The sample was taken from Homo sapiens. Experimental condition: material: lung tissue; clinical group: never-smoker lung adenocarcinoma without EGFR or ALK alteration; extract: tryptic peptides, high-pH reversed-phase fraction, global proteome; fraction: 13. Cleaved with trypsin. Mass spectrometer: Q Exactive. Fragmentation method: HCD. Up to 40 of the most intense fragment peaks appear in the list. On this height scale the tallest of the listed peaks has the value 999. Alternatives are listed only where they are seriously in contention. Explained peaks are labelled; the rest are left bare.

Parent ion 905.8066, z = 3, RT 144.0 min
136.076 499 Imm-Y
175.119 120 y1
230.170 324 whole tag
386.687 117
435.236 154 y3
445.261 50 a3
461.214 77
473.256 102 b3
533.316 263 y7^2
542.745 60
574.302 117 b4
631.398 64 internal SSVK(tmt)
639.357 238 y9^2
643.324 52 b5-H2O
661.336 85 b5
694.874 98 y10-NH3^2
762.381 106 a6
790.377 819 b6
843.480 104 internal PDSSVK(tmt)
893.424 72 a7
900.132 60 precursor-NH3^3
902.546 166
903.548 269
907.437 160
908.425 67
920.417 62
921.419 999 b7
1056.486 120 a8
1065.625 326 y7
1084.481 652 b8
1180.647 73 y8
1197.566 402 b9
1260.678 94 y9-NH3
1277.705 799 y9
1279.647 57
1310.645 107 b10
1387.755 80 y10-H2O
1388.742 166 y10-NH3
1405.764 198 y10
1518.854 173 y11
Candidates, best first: {"(tmt)-GGETSEMYLIQPDSSVK(tmt)PYR": 0.99}
Error: -0.4 ppm
Share of listed intensity explained: 88%
Bond coverage: 13 of 19
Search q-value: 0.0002